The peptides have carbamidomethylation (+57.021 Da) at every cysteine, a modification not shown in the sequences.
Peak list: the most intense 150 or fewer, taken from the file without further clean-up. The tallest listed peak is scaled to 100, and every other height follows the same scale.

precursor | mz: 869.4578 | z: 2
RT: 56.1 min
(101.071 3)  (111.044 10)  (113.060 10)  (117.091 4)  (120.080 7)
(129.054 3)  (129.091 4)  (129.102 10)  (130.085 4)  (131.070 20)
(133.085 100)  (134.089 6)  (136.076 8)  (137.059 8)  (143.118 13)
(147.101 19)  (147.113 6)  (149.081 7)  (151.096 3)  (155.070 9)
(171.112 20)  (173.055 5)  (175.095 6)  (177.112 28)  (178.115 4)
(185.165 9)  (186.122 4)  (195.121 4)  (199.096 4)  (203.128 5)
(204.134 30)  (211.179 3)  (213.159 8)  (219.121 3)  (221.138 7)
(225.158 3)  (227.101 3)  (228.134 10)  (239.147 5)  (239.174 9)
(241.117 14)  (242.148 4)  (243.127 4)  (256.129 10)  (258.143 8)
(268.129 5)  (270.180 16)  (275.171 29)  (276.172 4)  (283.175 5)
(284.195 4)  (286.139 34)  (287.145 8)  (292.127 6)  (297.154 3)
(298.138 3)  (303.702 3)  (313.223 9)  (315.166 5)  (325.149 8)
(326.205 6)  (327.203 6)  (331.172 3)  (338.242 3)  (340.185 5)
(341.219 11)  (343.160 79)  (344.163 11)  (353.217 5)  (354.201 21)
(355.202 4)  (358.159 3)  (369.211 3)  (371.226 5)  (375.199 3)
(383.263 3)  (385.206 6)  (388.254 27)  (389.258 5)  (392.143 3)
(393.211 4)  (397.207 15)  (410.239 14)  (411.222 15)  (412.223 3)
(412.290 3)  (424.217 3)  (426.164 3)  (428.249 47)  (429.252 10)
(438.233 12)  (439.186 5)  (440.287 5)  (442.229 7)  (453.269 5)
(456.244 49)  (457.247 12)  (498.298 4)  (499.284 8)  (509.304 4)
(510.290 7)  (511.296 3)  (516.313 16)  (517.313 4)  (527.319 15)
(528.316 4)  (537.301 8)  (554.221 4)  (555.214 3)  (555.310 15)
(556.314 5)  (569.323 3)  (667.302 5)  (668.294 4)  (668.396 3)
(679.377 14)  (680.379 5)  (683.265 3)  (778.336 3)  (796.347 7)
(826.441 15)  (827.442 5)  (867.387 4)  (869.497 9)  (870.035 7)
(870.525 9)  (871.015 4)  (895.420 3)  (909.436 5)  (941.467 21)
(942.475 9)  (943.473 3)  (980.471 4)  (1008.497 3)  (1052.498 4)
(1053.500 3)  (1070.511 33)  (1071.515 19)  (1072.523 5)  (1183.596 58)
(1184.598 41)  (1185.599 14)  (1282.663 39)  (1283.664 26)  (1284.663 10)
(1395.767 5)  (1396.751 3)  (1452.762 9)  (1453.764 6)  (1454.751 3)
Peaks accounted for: 147.113 -> y1; 204.134 -> y2; 275.171 -> y3; 388.254 -> y4; 516.313 -> y5; 679.377 -> y6; 826.441 -> y7; 941.467 -> y8; 1070.511 -> y9; 1183.596 -> y10; 1282.663 -> y11; 1452.762 -> y13; 173.055 -> b2; 286.139 -> b3; 343.160 -> b4; 456.244 -> b5; 555.310 -> b6; 668.396 -> b7; 129.102 -> y1-H2O; 130.085 -> y1-NH3; 186.122 -> y2-H2O; 371.226 -> y4-NH3; 499.284 -> y5-NH3; 1052.498 -> y9-H2O; 268.129 -> b3-H2O; 325.149 -> b4-H2O; 438.233 -> b5-H2O; 537.301 -> b6-H2O; 258.143 -> a3; 315.166 -> a4; 428.249 -> a5; 527.319 -> a6; 143.118 -> int GL-CO; 171.112 -> int GL; 185.165 -> int LV-CO; 213.159 -> int LV; 228.134 -> int GLG; 242.148 -> int QL; 270.180 -> int GLV; 284.195 -> int LGL; 292.127 -> int YQ; 341.219 -> int GLGL; 358.159 -> int LED; 383.263 -> int LGLV; 392.143 -> int EDF; 426.164 -> int DFY; 554.221 -> int DFYQ; 101.071 -> imm. Q; 120.080 -> imm. F; 136.076 -> imm. Y; 276.172 -> y3 13C; 287.145 -> b3 13C; 344.163 -> b4 13C; 389.258 -> y4 13C; 429.252 -> a5 13C; 457.247 -> b5 13C; 517.313 -> y5 13C; 556.314 -> b6 13C; 680.379 -> y6 13C; 827.442 -> y7 13C; 942.475 -> y8 13C; 943.473 -> y8 13C2; 1053.500 -> y9-H2O 13C; 1071.515 -> y9 13C; 1072.523 -> y9 13C2; 1184.598 -> y10 13C; 1185.599 -> y10 13C2; 1283.664 -> y11 13C; 1284.663 -> y11 13C2; 1453.764 -> y13 13C
Top candidate: DGLGLVLEDFYQLAGK - almost certain
Monoisotopic mass: 1736.8985 Da; Bond coverage: 14 of 15; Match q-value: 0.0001; Measured neutral mass: 1736.901 Da

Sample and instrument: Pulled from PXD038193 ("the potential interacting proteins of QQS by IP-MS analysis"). Taxonomy: Arabidopsis thaliana. Conditions of this sample: material: anthers; time: flower stage 12-15; genotype: wild type; extract: anti-FLAG immunoprecipitation. Protein digestion was performed with trypsin. The peptide ions were fragmented by HCD; the mass spectrometer was LTQ.